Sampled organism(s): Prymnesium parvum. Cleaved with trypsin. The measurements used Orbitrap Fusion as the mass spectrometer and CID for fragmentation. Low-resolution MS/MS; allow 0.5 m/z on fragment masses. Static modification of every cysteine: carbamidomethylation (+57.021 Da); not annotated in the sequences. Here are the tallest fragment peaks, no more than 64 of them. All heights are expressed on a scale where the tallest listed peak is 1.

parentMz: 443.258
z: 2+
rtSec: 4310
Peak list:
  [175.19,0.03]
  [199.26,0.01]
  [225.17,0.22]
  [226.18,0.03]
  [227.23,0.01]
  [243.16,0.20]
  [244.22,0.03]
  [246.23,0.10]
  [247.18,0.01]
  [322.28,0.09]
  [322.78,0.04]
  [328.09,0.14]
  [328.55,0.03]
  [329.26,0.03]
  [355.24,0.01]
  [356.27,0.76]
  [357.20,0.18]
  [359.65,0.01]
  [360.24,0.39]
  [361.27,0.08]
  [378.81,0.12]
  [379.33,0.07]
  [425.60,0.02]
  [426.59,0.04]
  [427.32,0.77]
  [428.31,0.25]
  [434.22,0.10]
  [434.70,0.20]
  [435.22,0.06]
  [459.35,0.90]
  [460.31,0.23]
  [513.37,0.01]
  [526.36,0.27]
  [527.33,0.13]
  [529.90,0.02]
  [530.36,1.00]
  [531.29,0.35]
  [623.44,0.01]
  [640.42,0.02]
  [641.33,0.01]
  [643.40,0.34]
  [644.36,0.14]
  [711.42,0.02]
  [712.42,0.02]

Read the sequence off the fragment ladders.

Neutral mass 884.501 Da (precursor m/z 443.258, 2+).

For the y series, read from the C-terminus and start from water plus a proton (19.018):
y1 175.19: +156.17 = R
y2 246.23: +71.04 = A
y3 360.24: +114.01 = N
y4 459.35: +99.11 = V
y5 530.36: +71.01 = A
y6 643.40: +113.04 = L/I
Taking the last y ion from MH+ leaves 242.11 = a gap (could be E + L/I, or K/Q + N, in either order)

In the b series, reading runs from the N-terminus and begins at a proton (1.007):
b2 243.16: +242.15 = a gap (could be E + L/I, or K/Q + N, in either order)
b3 356.27: +113.11 = L/I
b4 427.32: +71.05 = A
b5 526.36: +99.04 = V
b6 640.42: +114.06 = N
b7 711.42: +71.00 = A
MH+ - H2O - last b ion: 156.08 = R

Combined: {242.15}LAVNAR. These steps give only the mass of each gap. Read L as L or I.

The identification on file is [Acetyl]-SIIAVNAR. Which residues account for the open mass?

[Acetyl]-SI weighs 242.127, for the gap of 242.15.
The peptide's calculated mass is 884.508 Da.

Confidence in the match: almost certain
Ions assigned:
* 175.19 = y1
* 225.17 = b2-H2O
* 243.16 = b2
* 246.23 = y2
* 322.28 = y6^2+
* 356.27 = b3
* 357.20 = b3 isotope
* 360.24 = y3
* 361.27 = y3 isotope
* 378.81 = y7^2+
* 427.32 = b4
* 428.31 = b4 isotope
* 434.22 = precursor-H2O^2+
* 459.35 = y4
* 460.31 = y4 isotope
* 526.36 = b5
* 527.33 = b5 isotope
* 530.36 = y5
* 531.29 = y5 isotope
* 640.42 = b6
* 643.40 = y6
* 644.36 = y6 isotope
* 711.42 = b7